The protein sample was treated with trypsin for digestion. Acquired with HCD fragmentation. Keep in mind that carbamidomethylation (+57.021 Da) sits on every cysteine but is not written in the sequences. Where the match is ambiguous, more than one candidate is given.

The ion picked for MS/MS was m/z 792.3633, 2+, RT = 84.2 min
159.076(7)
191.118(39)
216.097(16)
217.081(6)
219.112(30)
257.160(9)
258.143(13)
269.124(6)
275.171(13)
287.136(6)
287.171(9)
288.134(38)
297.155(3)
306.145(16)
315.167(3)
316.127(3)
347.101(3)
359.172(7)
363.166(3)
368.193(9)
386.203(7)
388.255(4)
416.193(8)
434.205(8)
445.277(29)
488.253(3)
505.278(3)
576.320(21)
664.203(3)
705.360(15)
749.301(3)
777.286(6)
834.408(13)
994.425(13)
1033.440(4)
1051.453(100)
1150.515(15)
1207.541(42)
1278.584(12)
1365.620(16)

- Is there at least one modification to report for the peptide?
  Modifications to report: none.

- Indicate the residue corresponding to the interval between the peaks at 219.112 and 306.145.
  The observed gap, 87.033, agrees with the residue mass of serine (S), 87.032.

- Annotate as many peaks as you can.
  275.17: y2 +QK
388.26: y3 +I
445.28: y4 +G
576.32: y5 +M
705.36: y6 +E
834.41: y7 +E
994.43: y8 +C
1051.45: y9 +G
1150.52: y10 +V
1207.54: y11 +G
1278.58: y12 +A
1365.62: y13 +S
219.11: b2 +AF
306.15: b3 +S
434.21: b5 +AG
257.16: y2-H2O
258.14: y2-NH3
1033.44: y9-H2O
288.13: b3-H2O
359.17: b4-H2O
416.19: b5-H2O
191.12: a2
159.08: int. SA
216.10: int. SAG
315.17: int. SAGV
347.10: int. GCE
363.17: int. FSAG

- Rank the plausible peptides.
  AFSAGVGCEEMGIQK
Confidence in the match: 0.99
Close rivals: nothing close

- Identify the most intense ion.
  The ion at m/z 1051.453 is y9, corresponding to the last 9 residues (GCEEMGIQK), charge 1+.

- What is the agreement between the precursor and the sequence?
  m/z calculated: 792.3633. Resulting error: +0.1 ppm.

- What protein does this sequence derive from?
  Dihydrolipoyl dehydrogenase (lpdA, Q6MJP0, Bdellovibrio bacteriovorus), residues 278 to 292.